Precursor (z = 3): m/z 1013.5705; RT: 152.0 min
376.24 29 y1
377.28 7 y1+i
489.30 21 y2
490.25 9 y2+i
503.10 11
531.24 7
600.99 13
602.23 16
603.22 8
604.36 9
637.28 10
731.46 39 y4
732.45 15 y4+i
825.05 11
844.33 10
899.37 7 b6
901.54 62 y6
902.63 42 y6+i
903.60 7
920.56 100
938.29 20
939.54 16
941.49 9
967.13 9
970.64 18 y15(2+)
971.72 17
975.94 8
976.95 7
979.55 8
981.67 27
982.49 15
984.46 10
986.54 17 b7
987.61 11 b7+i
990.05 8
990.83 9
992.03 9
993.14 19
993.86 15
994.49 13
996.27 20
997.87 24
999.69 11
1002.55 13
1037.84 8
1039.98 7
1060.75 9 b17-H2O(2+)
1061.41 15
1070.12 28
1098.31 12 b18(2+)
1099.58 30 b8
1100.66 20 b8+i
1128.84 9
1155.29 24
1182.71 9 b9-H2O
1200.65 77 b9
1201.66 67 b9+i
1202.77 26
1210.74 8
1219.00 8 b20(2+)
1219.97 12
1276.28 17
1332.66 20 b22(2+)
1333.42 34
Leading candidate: [TMT6plex]-C[Carbamidomethyl]IPALDSLTPANEDQK[Acetyl]IGIEIIK[TMT6plex]
Chance of being right: 0.99
Monoisotopic mass: 3037.6775 Da; Backbone bonds with an ion: 10 of 22; Protein: 60 kDa heat shock protein, mitochondrial (HSPD1, P10809); Location: 447-469; Species: Homo sapiens; Order taken from the database: C1-D6, P10-I17

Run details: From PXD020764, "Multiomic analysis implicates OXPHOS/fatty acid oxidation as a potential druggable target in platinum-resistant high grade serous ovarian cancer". Sample species: Homo sapiens. Cell lysates digested, acetyl-lysine peptides enriched with an antibody, TMT-10plex labelled with a pooled bridge channel, analysed by LC-MS/MS on an Orbitrap Fusion. Conditions of this sample: material: cells; health: high grade serous ovarian cancer; extract: acetyl-lysine peptide enrichment (acetylome); multiplexed conditions: cell line pairs (platinum-sensitive and resistant), carboplatin 8 h, 24 h or vehicle, plus bridge channel. Protease: trypsin. Instrument = Orbitrap Fusion; fragmentation = CID. Fragment m/z values are accurate only to about 0.5.